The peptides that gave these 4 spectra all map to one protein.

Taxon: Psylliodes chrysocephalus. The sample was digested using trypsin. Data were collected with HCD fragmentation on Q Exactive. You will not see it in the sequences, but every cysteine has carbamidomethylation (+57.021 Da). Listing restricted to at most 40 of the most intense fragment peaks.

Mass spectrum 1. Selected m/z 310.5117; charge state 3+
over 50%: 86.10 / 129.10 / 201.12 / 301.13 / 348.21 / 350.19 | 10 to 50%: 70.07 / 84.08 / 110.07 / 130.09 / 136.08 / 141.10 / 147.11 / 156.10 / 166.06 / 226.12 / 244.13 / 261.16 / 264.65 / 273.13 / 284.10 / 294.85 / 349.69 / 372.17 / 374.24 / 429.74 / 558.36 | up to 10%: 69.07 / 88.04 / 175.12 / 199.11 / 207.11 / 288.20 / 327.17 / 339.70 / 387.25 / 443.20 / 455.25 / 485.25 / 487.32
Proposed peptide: AYHALLNK, probability 0.99
Fragment annotation: y1 = 147.11, y2 = 261.16, y3 = 374.24, y4 = 487.32, y5 = 558.36, y6++ = 348.21, y7++ = 429.74, b3 = 372.17, b4 = 443.20, y1-H2O = 129.10, y1-NH3 = 130.09, y2-NH3 = 244.13, y6-NH3++ = 339.70, a2 = 207.11, YH-CO internal = 273.13, YH internal = 301.13, YHAL internal = 485.25, K-NH3 immonium = 84.08, L/I immonium = 86.10, H immonium = 110.07, Y immonium = 136.08

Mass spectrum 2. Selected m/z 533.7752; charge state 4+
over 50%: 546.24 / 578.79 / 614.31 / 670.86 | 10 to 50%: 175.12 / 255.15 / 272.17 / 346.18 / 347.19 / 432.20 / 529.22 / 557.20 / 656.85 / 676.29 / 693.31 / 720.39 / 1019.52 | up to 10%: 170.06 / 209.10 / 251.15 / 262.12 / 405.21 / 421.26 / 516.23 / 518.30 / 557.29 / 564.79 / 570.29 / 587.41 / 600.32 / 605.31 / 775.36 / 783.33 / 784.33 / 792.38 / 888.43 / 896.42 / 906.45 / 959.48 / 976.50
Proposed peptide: KFEICEVLHALVFNCPR, probability 0.99
Fragment annotation: y1 = 175.12, y2 = 272.17, y3 = 432.20, y4 = 546.24, y5 = 693.31, y6 = 792.38, y8 = 976.50, y9++ = 557.29, b3 = 405.21, b4 = 518.30, b7 = 906.45, b8 = 1019.52, b9++ = 578.79, b10++ = 614.31, b11++ = 670.86, b12++ = 720.39, y2-NH3 = 255.15, y4-NH3 = 529.22, y5-NH3 = 676.29, y6-NH3 = 775.36, y8-NH3 = 959.48, b7-H2O = 888.43, b10-H2O++ = 605.31, HA internal = 209.10, LH internal = 251.15, FN internal = 262.12, VLHA internal = 421.26

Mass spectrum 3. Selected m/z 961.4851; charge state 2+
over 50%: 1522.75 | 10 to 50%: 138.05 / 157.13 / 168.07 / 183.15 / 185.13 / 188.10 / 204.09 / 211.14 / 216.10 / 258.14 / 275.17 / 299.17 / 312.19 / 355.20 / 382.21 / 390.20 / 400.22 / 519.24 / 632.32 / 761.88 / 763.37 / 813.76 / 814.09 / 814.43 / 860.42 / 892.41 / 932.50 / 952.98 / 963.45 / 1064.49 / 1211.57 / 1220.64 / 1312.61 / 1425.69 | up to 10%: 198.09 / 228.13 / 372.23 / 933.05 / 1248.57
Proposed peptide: ALNTPITFTAEMLEDQK, probability 0.99
Fragment annotation: y2 = 275.17, y3 = 390.20, y4 = 519.24, y5 = 632.32, y6 = 763.37, y7 = 892.41, y8 = 963.45, y9 = 1064.49, y10 = 1211.57, y11 = 1312.61, y12 = 1425.69, y13 = 1522.75, y13++ = 761.88, b2 = 185.13, b3 = 299.17, b4 = 400.22, y2-NH3 = 258.14, y15-H2O++ = 860.42, b4-H2O = 382.21, a2 = 157.13, a4 = 372.23, PI-CO internal = 183.15, NT-CO internal = 188.10, NT-H2O internal = 198.09, PI internal = 211.14, NT internal = 216.10, LN internal = 228.13, TPI internal = 312.19

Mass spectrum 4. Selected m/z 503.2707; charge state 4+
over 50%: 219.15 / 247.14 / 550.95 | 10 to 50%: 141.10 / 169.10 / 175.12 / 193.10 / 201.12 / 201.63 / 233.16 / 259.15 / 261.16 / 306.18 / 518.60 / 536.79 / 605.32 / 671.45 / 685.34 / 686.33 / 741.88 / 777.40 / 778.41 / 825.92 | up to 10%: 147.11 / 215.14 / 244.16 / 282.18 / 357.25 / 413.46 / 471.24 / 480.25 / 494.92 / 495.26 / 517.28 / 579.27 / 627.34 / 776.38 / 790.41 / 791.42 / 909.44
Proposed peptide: VFLPALCHLVVEDDARR, probability 0.99
Fragment annotation: y1 = 175.12, y3++ = 201.63, y4 = 517.28, y4++ = 259.15, y8++ = 480.25, y9++ = 536.79, y10++ = 605.32, y11++ = 685.34, y12++ = 741.88, y12+++ = 494.92, y13++ = 777.40, y13+++ = 518.60, y14++ = 825.92, y14+++ = 550.95, y14++++ = 413.46, b2 = 247.14, y8-H2O++ = 471.24, a2 = 219.15, PA-CO internal = 141.10, PA internal = 169.10, FL-CO internal = 233.16, FL internal = 261.16, LPA internal = 282.18, PALCH internal = 579.27, y12+++ isotope = 495.26

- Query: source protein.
  Neurochondrin-like protein (PSYICH_LOCUS10951, A0A9P0GHT7).

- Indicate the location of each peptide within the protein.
  AYHALLNK (189-196), KFEICEVLHALVFNCPR (209-225), VFLPALCHLVVEDDARR (446-462), ALNTPITFTAEMLEDQK (499-515).

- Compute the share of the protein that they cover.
  59 of 730 residues, which is 8%.